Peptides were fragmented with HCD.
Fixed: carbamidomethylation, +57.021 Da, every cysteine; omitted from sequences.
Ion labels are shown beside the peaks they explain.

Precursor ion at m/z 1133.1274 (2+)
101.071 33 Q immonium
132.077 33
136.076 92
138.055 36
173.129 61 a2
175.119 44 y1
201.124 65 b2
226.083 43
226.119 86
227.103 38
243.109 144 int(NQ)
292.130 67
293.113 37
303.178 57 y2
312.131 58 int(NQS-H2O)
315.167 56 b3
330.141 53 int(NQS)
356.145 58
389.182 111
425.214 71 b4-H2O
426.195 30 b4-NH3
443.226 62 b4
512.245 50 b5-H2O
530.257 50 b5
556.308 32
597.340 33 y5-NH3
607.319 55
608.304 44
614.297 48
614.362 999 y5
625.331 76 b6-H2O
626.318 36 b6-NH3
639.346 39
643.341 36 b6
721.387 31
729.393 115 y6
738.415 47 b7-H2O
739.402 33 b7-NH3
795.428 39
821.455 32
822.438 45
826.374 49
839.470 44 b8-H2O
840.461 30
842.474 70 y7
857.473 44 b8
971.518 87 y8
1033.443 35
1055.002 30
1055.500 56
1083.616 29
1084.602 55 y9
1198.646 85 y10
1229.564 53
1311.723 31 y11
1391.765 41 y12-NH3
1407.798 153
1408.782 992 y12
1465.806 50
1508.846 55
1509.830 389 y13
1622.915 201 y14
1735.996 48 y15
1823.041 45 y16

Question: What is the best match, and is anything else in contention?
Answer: TVNQSLLTPLNLQ(+0.98)IDPTIQR
Chance of being right: 98%

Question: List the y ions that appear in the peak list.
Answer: y1, y2, y5, y6, y7, y8, y9, y10, y11, y12, y13, y14, y15 and y16.